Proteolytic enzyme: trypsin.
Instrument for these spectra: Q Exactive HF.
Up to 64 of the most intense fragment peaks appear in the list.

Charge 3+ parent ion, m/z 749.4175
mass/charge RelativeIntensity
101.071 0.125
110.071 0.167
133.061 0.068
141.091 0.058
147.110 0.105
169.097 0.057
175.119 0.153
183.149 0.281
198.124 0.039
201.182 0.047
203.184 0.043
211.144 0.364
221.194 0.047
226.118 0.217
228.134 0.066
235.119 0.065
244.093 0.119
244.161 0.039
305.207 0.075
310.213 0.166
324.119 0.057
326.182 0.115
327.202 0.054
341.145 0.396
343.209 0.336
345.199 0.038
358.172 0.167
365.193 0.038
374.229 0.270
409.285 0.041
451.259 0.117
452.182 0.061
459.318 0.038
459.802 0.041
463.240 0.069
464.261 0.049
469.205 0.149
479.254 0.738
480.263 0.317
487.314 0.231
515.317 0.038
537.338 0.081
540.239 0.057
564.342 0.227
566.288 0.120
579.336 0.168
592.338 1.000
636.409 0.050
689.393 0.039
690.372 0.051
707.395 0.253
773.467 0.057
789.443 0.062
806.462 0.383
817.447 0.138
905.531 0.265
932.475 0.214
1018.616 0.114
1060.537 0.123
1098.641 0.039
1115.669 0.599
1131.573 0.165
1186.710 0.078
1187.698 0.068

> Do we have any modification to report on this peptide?
Yes, this peptide has an iTRAQ 8-plex tag on the N-terminus and propionamide on C1.

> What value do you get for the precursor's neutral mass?
(m/z − 1.00728) × 3 = 2245.231 Da.

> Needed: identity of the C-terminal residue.
Arginine (R)

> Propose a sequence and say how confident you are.
[+304.2054]-C[+71.0371]LPQDQAPLVVQVHPAR [0.90]

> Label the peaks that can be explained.
592.338 b2 | 479.254 b1 | 1115.669 y10 | 341.145 internal PQD | 806.462 y7 | 211.144 internal LP | 343.209 y3 | 480.263 y4 | 183.149 internal LP-CO | 905.531 y8 | 707.395 y6 | 564.342 a2 | 226.118 internal PQ | 932.475 b5 | 579.336 y5 | 110.071 imm(H) | 310.213 internal PLV | 1131.573 b7 | 175.119 y1 | 469.205 internal PQDQ | 817.447 b4 | 101.071 imm(Q) | 1060.537 b6 | 244.093 internal QD | 451.259 a1 | 326.182 y3-NH3 | 1018.616 y9 | 537.338 internal PLVVQ | 1186.710 y11 | 463.240 y4-NH3 | 228.134 internal VQ | 235.119 internal HP | 789.443 y7-NH3 | 540.239 internal PQDQA | 169.097 internal AP | 327.202 internal VVQ | 690.372 y6-NH3 | 636.409 internal PLVVQV | 464.261 internal VQVH | 1098.641 y10-NH3 | 198.124 internal PQ-CO | 689.393 b3 | 365.193 internal QVH